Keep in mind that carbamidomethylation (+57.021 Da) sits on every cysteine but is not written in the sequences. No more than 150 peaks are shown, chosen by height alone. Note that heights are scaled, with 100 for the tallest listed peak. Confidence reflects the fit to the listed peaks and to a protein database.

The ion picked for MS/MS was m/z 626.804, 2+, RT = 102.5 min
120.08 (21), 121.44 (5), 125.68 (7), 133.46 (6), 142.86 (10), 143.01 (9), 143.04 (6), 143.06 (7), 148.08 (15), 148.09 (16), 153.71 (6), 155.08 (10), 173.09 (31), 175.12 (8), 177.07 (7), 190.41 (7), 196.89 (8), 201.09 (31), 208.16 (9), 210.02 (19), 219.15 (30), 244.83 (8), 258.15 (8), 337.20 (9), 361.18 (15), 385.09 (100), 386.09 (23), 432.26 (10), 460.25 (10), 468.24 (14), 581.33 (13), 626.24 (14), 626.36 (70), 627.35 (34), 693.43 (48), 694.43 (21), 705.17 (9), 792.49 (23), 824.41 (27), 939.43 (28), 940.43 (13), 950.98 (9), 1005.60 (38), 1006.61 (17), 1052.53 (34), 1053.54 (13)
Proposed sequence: AELDNELMEGK(+4.03)
Probability correct: 99%
Intensity explained: 25%; Backbone bonds with an ion: 7 of 10; Protein: Serine/threonine-protein kinase PRP4 homolog (PRP4K, Q13523); Location: 118-128; Taxon: Homo sapiens; Measured neutral mass: 1251.593 Da; Stretches of unproven order: A1-E2, N5-E6, G10-K11
Peak identities:
- a2+, 173.09
- b2+, 201.09
- y2+, 208.16
- y3+, 337.20
- y4+, 468.24
- y5+, 581.33
- y7+, 824.41
- y8+, 939.43
- y8+ M+1, 940.43
- y9+, 1052.53
- y9+ M+1, 1053.54

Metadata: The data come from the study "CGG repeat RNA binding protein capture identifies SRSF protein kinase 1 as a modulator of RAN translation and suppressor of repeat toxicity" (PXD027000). The sample originates from Homo sapiens. Conditions of this sample: strain: HEK293T; material: cells; extract: FLAG pull-down of PP7-tagged RNA. Enzyme: trypsin. The mass spectrometer used was Orbitrap Fusion, with HCD as the fragmentation method.